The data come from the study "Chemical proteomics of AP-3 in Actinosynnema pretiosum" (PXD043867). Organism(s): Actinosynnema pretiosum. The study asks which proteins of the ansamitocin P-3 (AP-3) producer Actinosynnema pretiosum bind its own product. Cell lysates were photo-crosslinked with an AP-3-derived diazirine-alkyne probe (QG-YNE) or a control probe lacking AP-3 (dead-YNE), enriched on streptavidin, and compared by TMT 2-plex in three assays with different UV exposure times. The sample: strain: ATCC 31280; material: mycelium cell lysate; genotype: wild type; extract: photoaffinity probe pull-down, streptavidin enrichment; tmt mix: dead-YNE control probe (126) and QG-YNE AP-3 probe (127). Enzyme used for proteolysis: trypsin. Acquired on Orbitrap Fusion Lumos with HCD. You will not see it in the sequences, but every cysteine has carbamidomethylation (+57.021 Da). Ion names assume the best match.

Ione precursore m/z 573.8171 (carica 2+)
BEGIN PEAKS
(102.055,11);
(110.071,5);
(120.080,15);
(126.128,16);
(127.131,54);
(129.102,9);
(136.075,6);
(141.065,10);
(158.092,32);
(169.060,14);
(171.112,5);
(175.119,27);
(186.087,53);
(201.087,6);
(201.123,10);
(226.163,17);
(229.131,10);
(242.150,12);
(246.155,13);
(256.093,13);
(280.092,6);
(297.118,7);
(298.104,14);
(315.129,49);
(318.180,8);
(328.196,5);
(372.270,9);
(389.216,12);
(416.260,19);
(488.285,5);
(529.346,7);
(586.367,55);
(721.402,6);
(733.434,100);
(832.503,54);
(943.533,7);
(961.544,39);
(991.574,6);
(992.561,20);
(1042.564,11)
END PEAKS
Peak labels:
imm(E) 102.055
imm(F) 120.080
a2 158.092
b2-17 169.060
GI internal 171.112
y1 175.119
b2 186.087
AE internal 201.087
y2-17 229.131
GIA internal 242.150
y2 246.155
b3-18 297.118
b3-17 298.104
b3 315.129
FGI internal 318.180
y3-17 328.196
FGIA internal 389.216
y4 416.260
y5 529.346
y6 586.367
y7 733.434
y8 832.503
y9-18 943.533
y9 961.544
Suggested sequence: NAEVFGIAVAR (99%)
Modifications: none | Molecular formula: C51H83N15O15 | Monoisotopic mass: 1145.6193 Da | Explained intensity: 74% | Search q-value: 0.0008 | Protein: MerR family transcriptional regulator (KCV87_21075, A0AA45R7R5) | Location: 196-206 | Residues whose order the peaks leave open: N1-A2, A8-V9